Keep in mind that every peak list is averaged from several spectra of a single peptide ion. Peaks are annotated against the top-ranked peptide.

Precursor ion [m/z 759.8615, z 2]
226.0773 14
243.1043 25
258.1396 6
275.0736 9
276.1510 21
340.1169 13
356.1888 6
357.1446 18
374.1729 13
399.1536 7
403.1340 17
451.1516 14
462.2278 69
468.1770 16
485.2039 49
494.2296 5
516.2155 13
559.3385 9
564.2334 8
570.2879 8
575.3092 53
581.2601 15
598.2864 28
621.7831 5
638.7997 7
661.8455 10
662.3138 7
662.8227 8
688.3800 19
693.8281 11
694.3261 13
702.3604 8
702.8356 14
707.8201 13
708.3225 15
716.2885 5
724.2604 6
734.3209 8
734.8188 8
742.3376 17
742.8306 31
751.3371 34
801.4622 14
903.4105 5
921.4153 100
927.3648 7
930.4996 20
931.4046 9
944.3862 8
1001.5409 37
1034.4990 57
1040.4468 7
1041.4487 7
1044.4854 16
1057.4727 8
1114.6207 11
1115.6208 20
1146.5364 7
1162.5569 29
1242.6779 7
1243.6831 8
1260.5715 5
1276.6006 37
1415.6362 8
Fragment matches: 276.1510 = y(2), 462.2278 = y(3), 575.3092 = y(4), 921.4153 = y(6), 1034.4990 = y(7), 1162.5569 = y(8), 1276.6006 = y(9), 638.7997 = y(9)(2+), 702.8356 = y(10)(2+), 243.1043 = b(2), 357.1446 = b(3), 485.2039 = b(4), 598.2864 = b(5), 944.3862 = b(7), 1057.4727 = b(8), 258.1396 = y(2)-H2O, 903.4105 = y(6)-H2O, 693.8281 = y(10)-H2O(2+), 226.0773 = b(2)-NH3, 340.1169 = b(3)-NH3, 468.1770 = b(4)-NH3, 581.2601 = b(5)-NH3, 927.3648 = b(7)-NH3, 1040.4468 = b(8)-NH3, 570.2879 = a(5), 751.3371 = precursor-NH3(2+), 356.1888 = int(NQI), 516.2155 = int(NQIC(cam)), 694.3261 = y(10)-H2O(2+) M+1, 1041.4487 = b(8)-NH3 M+1
Sequence: NQNQIC(cam)WLWEK (confidence 99%)
Calculated monoisotopic mass: 1517.7085 Da
Matched intensity: 64%
Order not fixed by the main ion series: C6-W7, E10-K11

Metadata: The sample is from Zea mays. Spectra were acquired by CID fragmentation.